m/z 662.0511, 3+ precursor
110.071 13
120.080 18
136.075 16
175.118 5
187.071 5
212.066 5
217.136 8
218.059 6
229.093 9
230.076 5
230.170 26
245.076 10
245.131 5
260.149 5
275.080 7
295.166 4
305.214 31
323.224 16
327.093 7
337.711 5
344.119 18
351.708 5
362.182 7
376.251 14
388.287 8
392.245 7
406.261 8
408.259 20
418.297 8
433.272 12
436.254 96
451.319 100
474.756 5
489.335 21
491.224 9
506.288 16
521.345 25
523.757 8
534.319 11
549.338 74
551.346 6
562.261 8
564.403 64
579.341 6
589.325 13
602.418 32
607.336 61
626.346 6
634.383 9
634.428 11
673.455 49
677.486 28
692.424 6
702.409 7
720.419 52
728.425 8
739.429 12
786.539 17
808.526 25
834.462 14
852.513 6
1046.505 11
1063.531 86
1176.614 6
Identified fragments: y1 = 451.319, y2 = 564.403, y3 = 677.486, y4 = 808.526, b1 = 392.245, b2 = 506.288, b3 = 607.336, b4 = 720.419, b5 = 834.462, b7 = 1063.531, b8 = 1176.614, b3-H2O = 589.325, b4-H2O = 702.409, b7-NH3 = 1046.505, a3 = 579.341, a4 = 692.424, int(IM-CO) = 217.136, int(NN) = 229.093, int(ND) = 230.076, int(IM) = 245.131, int(NND) = 344.119, intact tag = 305.214
What it could be:
1) [+304.2071]-SNTLNNDIMLIK[+304.2071], 99%
Modified residues: a TMTpro tag on the N-terminus and a TMTpro tag on K12
Molecular formula: C74[13C]14H152N18[15N]4O26S
Monoisotopic mass: 1983.1320 Da
Error: -0.3 ppm
Backbone bonds with an ion: 10 of 11
Taxon: Bos taurus
Precursor neutral mass: 1983.131 Da
Specificity: one end was not made by the enzyme
Order not shown by the fragments: N6-D7

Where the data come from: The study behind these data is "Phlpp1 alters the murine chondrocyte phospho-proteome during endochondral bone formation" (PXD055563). The sample analysed here came from Mus musculus. Conditions of this sample: material: chondrocytes; extract: total protein (unenriched); fraction: 09. Proteolytic enzyme: trypsin. Tandem mass spectra were obtained on Orbitrap Fusion Lumos.